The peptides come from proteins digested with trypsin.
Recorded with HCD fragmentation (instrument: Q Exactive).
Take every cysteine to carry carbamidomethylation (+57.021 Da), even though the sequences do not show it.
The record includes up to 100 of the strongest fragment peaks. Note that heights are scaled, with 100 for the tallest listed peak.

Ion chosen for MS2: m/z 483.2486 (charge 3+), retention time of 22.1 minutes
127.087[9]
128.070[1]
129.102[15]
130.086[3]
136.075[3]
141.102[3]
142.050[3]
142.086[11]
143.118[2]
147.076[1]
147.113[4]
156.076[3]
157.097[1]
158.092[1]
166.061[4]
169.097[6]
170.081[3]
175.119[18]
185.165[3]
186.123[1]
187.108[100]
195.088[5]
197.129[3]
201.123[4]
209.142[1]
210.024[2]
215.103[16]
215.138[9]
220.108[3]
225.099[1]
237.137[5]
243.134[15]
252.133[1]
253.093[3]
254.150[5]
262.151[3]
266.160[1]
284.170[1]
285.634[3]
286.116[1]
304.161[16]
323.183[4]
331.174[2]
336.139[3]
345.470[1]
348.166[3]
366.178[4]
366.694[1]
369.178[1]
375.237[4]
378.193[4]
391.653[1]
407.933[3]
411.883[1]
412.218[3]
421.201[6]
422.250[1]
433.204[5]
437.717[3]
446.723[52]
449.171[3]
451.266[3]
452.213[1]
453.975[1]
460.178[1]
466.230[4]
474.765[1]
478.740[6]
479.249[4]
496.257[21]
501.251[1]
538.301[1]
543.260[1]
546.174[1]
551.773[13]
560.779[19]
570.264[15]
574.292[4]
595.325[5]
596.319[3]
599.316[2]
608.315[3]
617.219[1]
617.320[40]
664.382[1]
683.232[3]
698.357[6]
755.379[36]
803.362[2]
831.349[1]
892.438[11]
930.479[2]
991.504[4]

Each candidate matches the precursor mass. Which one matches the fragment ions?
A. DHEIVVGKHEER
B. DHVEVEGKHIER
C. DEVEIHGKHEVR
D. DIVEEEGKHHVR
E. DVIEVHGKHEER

E, peptide DVIEVHGKHEER. How many b and y ions match? 9 for A, 3 for B, 1 for C, 4 for D and 15 for E.

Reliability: 0.99
Peak labels: a2 at 187.108, y7(2+) at 446.723, y10(2+) at 617.320, y6 at 755.379, y8(2+) at 496.257, y9(2+) at 560.779, y1 at 175.119, y2 at 304.161, b2 at 215.103, int(IE) at 243.134, y4 at 570.264, y9-H2O(2+) at 551.773, y7 at 892.438, int(IE-CO) at 215.138, y5 at 698.357, int(HG) at 195.088, int(VH) at 237.137, y3 at 433.204, int(EVH) at 366.178, y8 at 991.504, y6(2+) at 378.193, int(HGK) at 323.183, int(EVH-H2O) at 348.166, y4(2+) at 285.634, y10-H2O(2+) at 608.315, y7-H2O(2+) at 437.717, int(VHGK) at 422.250, int(VH-CO) at 209.142, y1-NH3 at 158.092, int(GK) at 186.123, y10(3+) at 411.883, int(KH) at 266.160